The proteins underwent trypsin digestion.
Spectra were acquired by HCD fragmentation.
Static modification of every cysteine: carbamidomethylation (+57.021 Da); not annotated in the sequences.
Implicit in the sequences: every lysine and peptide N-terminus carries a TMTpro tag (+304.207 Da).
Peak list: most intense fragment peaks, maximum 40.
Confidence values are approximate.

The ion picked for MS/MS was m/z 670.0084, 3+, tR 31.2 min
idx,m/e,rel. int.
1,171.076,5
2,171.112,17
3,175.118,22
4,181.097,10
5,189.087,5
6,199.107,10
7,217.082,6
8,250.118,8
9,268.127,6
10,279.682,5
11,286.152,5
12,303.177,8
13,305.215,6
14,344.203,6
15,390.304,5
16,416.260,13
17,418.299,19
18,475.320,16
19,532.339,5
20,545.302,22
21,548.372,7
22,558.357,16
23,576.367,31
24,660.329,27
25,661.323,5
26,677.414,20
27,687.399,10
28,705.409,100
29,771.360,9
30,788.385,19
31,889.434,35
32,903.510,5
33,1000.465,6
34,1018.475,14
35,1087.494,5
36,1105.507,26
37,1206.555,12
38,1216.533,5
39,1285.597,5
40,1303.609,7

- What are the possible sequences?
  LGTEPTSETQDELQR
Posterior probability: 99%

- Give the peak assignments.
  TS-H2O internal (171.076), PT-CO internal (171.112), y1+ (175.118), PT-H2O internal (181.097), TS internal (189.087), PT internal (199.107), SE internal (217.082), y2-NH3+ (286.152), y2+ (303.177), whole tag (305.215), a1+ (390.304), y3+ (416.260), b1+ (418.299), b2+ (475.320), y4+ (545.302), a3+ (548.372), b3-H2O+ (558.357), b3+ (576.367), y5+ (660.329), a4+ (677.414), b4-H2O+ (687.399), b4+ (705.409), y6-NH3+ (771.360), y6+ (788.385), y7+ (889.434), b6+ (903.510), y8-H2O+ (1000.465), y8+ (1018.475), y9-H2O+ (1087.494), y9+ (1105.507), y10+ (1206.555), y11-H2O+ (1285.597), y11+ (1303.609)

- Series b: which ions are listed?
  b1, b2, b3, b4 and b6.

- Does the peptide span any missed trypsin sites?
  No missed sites.